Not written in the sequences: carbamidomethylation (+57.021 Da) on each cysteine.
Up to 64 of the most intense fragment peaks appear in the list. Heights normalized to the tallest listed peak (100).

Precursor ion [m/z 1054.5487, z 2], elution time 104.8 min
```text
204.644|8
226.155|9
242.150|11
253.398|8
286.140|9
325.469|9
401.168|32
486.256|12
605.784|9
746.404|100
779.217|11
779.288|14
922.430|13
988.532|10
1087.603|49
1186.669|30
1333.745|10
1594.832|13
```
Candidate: LGDDIFNFVVEIPKESSAK
Match confidence: probable
Other candidates: -
Chemical formula: C96H150N22O31 | Monoisotopic mass: 2107.0837 Da | Explained intensity: 81% | Backbone bonds with an ion: 8 of 18 | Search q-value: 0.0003 | Residues whose order the peaks leave open: L1-D3, F6-N7, E11-I12, P13-K19
Peaks accounted for:
```text
204.644|8 [unassigned]
226.155|9 [int(PK)]
242.150|11 [unassigned]
253.398|8 [unassigned]
286.140|9 [b3]
325.469|9 [unassigned]
401.168|32 [b4]
486.256|12 [y9-NH3++]
605.784|9 [unassigned]
746.404|100 [y7]
779.217|11 [unassigned]
779.288|14 [unassigned]
922.430|13 [b8]
988.532|10 [y9]
1087.603|49 [y10]
1186.669|30 [y11]
1333.745|10 [y12]
1594.832|13 [y14]
```

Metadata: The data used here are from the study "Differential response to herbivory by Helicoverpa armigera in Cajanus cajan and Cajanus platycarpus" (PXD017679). The biological material was derived from Cajanus cajan. The sample: material: leaf. The proteins had been digested by trypsin. The instrument in this experiment was Q Exactive HF.